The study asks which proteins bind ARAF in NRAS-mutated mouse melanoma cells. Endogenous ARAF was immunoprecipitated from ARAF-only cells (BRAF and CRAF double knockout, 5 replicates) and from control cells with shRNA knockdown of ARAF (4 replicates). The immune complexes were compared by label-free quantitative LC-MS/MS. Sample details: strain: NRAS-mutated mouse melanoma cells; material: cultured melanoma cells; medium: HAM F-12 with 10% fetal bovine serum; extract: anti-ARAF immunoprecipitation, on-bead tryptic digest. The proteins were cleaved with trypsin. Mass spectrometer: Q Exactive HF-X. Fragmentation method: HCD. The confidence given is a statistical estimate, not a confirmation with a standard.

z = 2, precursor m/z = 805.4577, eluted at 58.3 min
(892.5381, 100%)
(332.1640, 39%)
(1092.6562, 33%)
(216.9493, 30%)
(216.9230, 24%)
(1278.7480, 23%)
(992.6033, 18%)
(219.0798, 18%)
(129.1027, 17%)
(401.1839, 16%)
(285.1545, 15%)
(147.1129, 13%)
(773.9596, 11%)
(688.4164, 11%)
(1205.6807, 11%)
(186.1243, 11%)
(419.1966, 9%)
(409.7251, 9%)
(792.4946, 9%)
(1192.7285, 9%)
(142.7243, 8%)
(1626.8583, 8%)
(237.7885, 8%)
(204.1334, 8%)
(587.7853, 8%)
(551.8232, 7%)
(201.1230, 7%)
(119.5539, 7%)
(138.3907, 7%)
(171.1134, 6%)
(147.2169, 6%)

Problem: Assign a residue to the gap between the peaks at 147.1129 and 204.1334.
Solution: Spacing 57.0205 -> glycine (G), residue mass 57.0215.

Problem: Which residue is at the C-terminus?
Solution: Lysine, i.e. K.

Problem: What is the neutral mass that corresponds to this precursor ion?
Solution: (m/z − 1.00728) × 2 = 1608.901 Da.

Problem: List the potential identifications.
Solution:
1. M[+15.9949]AISVSLPPLRQPGK [secure, 99%]

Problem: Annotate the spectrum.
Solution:
147.11: y1
204.13: y2
892.54: y8
1092.66: y10
1278.75: y12
219.08: b2
332.16: b3
419.20: b4
129.10: y1-H2O
186.12: y2-H2O
401.18: b4-H2O
201.12: internal IS

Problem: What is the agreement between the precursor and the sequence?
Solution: The theoretical m/z is 805.4584, which gives an error of -0.8 ppm.

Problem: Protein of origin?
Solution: A-kinase anchoring protein 17A (Akap17a, A0AAA9WW07), residues 30 to 44.